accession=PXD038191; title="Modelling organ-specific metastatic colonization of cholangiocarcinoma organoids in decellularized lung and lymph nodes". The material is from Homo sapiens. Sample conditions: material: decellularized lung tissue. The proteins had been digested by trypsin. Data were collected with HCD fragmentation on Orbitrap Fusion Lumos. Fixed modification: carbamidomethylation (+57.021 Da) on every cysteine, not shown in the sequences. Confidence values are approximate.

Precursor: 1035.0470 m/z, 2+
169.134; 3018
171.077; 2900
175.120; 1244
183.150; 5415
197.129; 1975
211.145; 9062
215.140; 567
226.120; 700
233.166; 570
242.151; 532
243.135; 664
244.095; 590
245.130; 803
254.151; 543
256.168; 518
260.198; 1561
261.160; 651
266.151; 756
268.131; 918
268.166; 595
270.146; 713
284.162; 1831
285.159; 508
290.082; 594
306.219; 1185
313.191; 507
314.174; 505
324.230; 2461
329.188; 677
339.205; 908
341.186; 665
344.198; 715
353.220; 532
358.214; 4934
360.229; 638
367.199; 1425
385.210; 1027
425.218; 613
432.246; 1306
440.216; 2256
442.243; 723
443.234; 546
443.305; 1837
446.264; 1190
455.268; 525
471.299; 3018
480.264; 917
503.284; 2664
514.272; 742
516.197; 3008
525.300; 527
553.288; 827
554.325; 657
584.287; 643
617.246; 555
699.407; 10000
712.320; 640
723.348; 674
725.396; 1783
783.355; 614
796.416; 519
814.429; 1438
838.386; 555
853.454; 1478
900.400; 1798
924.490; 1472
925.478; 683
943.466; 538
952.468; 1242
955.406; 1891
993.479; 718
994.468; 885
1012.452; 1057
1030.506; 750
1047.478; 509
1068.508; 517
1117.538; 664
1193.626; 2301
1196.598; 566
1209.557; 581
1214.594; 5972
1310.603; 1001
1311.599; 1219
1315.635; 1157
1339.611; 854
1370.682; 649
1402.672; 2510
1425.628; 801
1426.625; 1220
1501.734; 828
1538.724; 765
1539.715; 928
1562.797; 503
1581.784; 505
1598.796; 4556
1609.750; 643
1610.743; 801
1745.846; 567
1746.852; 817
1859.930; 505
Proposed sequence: IPIFPVSTPSSEDPVAGDIK [confident, 99%]
PTMs: none; Molecular formula: C94H149N21O31; Calculated mass: 2068.0728 Da; Share of listed intensity explained: 62%; Backbone bonds with an ion: 15 of 19; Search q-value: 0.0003; Taxon: Homo sapiens; Residues whose order the peaks leave open: I1-P2, P14-V15, G17-D18, I19-K20
What each peak is: 169.134 [internal PV-CO] | 183.150 [a2] | 197.129 [internal PV] | 211.145 [b2] | 233.166 [internal IF-CO] | 244.095 [internal AGD] | 245.130 [internal FP] | 260.198 [y2] | 261.160 [internal IF] | 266.151 [internal PVS-H2O] | 268.166 [internal PVA] | 284.162 [internal PVS] | 306.219 [b3-H2O] | 324.230 [b3] | 344.198 [internal FPV] | 358.214 [internal PIF] | 385.210 [internal PVST] | 432.246 [y4] | 440.216 [internal PVAGD] | 443.305 [a4] | 455.268 [internal PIFP] | 471.299 [b4] | 503.284 [y5] | 516.197 [internal PSSED] | 699.407 [y7] | 796.416 [y8-H2O] | 814.429 [y8] | 925.478 [y9-H2O] | 943.466 [y9] | 1030.506 [y10] | 1117.538 [y11] | 1196.598 [y12-H2O] | 1214.594 [y12] | 1315.635 [y13] | 1370.682 [b13] | 1402.672 [y14] | 1501.734 [y15] | 1581.784 [y16-NH3] | 1598.796 [y16] | 1745.846 [y17] | 1746.852 [y17 iso1]